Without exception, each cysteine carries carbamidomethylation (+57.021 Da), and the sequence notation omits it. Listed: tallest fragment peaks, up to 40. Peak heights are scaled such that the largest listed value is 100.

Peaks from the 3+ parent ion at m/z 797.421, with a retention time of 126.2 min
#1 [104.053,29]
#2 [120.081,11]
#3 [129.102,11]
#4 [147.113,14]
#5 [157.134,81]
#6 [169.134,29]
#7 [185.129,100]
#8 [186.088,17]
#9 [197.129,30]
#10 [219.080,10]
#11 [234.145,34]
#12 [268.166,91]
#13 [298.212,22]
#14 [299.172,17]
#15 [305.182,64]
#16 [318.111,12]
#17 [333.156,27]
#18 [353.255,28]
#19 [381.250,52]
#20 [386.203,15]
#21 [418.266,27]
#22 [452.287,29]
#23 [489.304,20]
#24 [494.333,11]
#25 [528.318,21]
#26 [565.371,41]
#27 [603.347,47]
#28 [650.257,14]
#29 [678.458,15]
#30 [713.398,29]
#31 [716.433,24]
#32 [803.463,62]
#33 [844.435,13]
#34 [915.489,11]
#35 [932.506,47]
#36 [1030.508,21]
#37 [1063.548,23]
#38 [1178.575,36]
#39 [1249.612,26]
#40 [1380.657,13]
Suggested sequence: AIIPVAIFGQMADMESINAIASK (prob. 0.99)
Calculated monoisotopic mass: 2389.2385 Da
Bond coverage: 18 of 22
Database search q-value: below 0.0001
Organism: Helicobacter cinaedi
Neutral mass: 2389.241 Da
Order not fixed by the main ion series: A1-I2, P4-V5, F8-Q10
Ions assigned: 104.053 [imm M], 120.081 [imm F], 129.102 [y1-H2O], 147.113 [y1], 157.134 [a2], 169.134 [int. PV-CO], 185.129 [b2], 186.088 [int. GQ], 197.129 [int. PV], 234.145 [y2], 268.166 [int. PVA], 298.212 [b3], 299.172 [int. INA], 305.182 [y3], 318.111 [int. MAD], 333.156 [int. FGQ], 381.250 [int. IPVA], 386.203 [int. SINA], 418.266 [y4], 489.304 [y5], 494.333 [b5], 528.318 [int. PVAIF], 565.371 [b6], 603.347 [y6], 678.458 [b7], 716.433 [y7], 803.463 [y8], 932.506 [y9], 1063.548 [y10], 1178.575 [y11], 1249.612 [y12], 1380.657 [y13]

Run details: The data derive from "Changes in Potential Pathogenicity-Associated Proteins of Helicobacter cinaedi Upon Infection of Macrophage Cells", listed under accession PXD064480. The sample derives from Helicobacter cinaedi CCUG 18818 = ATCC BAA-847. Cleaved with trypsin. MS/MS acquired on Q Exactive HF.